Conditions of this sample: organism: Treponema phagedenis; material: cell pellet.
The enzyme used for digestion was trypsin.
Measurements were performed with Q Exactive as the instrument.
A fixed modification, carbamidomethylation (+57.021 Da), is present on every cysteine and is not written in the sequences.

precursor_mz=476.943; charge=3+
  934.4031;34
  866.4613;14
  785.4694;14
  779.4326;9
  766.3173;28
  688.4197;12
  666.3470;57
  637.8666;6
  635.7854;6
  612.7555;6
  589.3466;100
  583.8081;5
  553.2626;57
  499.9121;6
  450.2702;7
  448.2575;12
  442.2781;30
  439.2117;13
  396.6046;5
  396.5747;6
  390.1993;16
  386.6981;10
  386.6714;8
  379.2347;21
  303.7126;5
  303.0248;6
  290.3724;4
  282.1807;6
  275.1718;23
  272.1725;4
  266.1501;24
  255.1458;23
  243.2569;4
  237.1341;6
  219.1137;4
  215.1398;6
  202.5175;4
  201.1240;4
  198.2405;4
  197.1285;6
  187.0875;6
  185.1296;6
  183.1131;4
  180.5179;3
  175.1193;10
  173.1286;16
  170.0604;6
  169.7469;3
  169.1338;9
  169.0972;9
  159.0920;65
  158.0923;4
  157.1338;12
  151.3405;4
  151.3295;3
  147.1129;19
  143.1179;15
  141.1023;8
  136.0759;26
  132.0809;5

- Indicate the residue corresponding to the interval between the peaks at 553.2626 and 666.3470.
  The distance between the peaks is 113.0844, which fits the residue mass of leucine or isoleucine (L/I), 113.0841.

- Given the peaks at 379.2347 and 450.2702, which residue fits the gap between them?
  The residue matching the gap of 71.0355 is alanine (A), residue mass 71.0371.

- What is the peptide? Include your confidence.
  IAPPALSIIYN[+0.9840]GAK, almost certain

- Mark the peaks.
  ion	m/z
imm(Y)	136.0759
y1	147.1129
a2	157.1338
b2	185.1296
y4-NH3^2	187.0875
y2-NH3	201.1240
int APP	266.1501
y3	275.1718
b3	282.1807
b4	379.2347
y4	390.1993
b5	450.2702
y5	553.2626
y6	666.3470
y7	779.4326
y8	866.4613

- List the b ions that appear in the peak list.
  b2, b3, b4 and b5.

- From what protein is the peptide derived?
  Protein-export membrane protein SecF (secF, A0A0B7GZZ2, Treponema phagedenis), residues 50 to 63.

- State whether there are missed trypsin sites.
  Missed cleavages: none.

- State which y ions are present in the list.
  y1, y3, y4, y5, y6, y7 and y8.